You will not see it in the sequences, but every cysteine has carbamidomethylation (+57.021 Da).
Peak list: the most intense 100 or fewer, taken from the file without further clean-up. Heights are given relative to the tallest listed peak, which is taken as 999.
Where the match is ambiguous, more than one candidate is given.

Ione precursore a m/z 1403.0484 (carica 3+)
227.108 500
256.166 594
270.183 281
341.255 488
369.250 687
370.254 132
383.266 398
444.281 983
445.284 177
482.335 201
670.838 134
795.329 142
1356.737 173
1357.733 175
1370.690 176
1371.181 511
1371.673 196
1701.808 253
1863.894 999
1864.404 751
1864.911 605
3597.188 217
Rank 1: VGVILPDLTSGAESQPVCLVNDVDDEKGPAYFTYIPSLK
P(correct): 60%
Also possible: -
Neutral mass: 4206.123 Da
Peak labels: {"444.281": "y(4)", "369.250": "b(4)", "256.166": "b(3)", "1371.181": "y(24)²⁺ 13C", "341.255": "a(4)", "383.266": "internal-GVIL", "270.183": "y(5)-H2O²⁺", "482.335": "b(5)", "1371.673": "y(24)²⁺ 13C2", "445.284": "y(4) 13C", "1370.690": "y(24)²⁺", "1357.733": "y(12) 13C", "1356.737": "y(12)", "370.254": "b(4) 13C"}

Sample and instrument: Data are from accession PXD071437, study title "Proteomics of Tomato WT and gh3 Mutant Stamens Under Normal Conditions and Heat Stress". Origin (species): Solanum lycopersicum. Conditions of this sample: strain: Micro-Tom; material: stamens from 10 mm floral buds. The peptides come from proteins digested with trypsin. Instrument: Q Exactive.